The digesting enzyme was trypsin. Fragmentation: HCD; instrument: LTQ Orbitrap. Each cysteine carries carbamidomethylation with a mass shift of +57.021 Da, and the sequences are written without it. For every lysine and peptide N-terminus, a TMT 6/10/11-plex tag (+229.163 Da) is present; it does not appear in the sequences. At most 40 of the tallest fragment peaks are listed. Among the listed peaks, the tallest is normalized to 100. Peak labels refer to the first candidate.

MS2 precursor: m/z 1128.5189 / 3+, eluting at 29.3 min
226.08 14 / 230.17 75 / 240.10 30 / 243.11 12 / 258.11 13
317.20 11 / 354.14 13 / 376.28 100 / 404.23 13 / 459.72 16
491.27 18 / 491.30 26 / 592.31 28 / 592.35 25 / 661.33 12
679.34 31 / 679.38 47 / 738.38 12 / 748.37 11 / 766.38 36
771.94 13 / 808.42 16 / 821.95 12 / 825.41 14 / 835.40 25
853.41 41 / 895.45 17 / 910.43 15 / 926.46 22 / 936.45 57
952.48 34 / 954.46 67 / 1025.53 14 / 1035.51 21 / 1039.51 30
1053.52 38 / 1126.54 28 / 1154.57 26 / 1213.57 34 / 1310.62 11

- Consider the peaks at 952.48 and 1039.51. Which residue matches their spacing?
  A residue mass of 87.03, that of serine (S), matches the observed gap of 87.03.

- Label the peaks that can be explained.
  230.17 tag ion; 240.10 internal-EQ-H2O; 243.11 internal-QN; 258.11 internal-EQ; 317.20 b1; 376.28 y1; 404.23 b2; 491.27 b3; 491.30 y2; 592.31 b4; 592.35 y3; 661.33 b5-H2O; 679.34 b5; 679.38 y4; 738.38 a6; 748.37 b6-H2O; 766.38 b6; 808.42 y5; 825.41 a7; 835.40 b7-H2O; 853.41 b7; 895.45 y6; 926.46 a8; 936.45 b8-H2O; 952.48 y7; 954.46 b8; 1025.53 a9; 1035.51 b9-H2O; 1039.51 y8; 1053.52 b9; 1126.54 y9; 1154.57 b10; 1213.57 y10; 1310.62 b12-H2O

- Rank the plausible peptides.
  SSSTSSSTVTSSAGSEQQNQSSSGSESTDK [99%]

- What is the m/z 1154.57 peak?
  Ion: b10. m/z: 1154.57. Corresponds to the first 10 residues (SSSTSSSTVT), charge 1+.